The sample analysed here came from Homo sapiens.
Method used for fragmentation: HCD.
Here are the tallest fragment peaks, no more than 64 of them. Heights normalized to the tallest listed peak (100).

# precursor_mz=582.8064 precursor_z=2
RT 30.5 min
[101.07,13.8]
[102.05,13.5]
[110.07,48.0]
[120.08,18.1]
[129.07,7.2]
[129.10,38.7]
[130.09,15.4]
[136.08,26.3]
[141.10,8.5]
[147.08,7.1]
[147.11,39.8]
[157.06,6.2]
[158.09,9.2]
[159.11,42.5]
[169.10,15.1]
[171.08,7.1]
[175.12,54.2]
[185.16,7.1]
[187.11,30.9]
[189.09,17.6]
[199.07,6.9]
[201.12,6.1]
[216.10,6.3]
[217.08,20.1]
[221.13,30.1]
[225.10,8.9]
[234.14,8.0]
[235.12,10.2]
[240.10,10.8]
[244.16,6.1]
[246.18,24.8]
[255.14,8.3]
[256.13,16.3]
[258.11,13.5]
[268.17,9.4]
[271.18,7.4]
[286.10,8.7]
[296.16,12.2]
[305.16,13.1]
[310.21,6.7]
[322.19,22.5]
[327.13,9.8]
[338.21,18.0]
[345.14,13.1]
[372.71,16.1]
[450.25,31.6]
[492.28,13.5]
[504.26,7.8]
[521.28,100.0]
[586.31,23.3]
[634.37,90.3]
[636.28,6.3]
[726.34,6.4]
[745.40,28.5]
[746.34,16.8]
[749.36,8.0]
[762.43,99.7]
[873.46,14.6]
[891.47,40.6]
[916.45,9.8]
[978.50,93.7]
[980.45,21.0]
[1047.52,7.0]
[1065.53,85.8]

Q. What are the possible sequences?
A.
#1 VSSEQLAQFR (99%)

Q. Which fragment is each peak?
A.
521.28,y4
762.43,y6
978.50,y8
634.37,y5
1065.53,y9
175.12,y1
159.11,a2
891.47,y7
450.25,y3
187.11,b2
745.40,y6-NH3
322.19,y2
217.08,int SE
120.08,imm. F
189.09,int SE-CO
256.13,b3-H2O
169.10,b2-H2O
873.46,y7-H2O
101.07,imm. Q
102.05,imm. E
258.11,int EQ
345.14,int SEQ
305.16,y2-NH3
240.10,int EQ-H2O
327.13,int SEQ-H2O
158.09,y1-NH3
504.26,y4-NH3
1047.52,y9-H2O
199.07,int SE-H2O

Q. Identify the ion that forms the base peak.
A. The annotation at m/z 521.28 is y4, which stands for the last 4 residues (AQFR), charge 1+.